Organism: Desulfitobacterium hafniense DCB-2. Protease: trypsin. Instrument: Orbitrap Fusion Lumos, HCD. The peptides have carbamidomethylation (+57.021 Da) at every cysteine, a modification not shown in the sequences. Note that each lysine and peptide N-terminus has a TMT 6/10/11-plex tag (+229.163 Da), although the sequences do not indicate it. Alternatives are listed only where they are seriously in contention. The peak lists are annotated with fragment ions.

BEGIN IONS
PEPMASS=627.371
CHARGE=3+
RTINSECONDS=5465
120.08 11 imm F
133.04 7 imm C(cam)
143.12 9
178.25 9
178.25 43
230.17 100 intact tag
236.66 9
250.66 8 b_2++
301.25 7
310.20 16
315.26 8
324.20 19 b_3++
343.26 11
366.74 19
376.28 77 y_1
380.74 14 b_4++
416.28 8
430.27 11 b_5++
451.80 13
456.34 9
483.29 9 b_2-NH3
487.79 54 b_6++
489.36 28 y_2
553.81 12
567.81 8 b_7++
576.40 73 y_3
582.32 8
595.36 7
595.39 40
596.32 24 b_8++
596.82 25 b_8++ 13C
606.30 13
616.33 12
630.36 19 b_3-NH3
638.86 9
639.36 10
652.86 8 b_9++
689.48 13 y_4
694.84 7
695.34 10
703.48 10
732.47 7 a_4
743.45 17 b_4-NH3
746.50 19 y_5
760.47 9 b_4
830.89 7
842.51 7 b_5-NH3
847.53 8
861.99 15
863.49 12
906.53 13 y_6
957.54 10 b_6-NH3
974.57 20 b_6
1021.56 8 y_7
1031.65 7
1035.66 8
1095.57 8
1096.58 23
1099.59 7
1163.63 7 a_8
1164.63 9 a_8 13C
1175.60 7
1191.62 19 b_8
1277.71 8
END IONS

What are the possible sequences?
RNFLVDCGISLK 0.99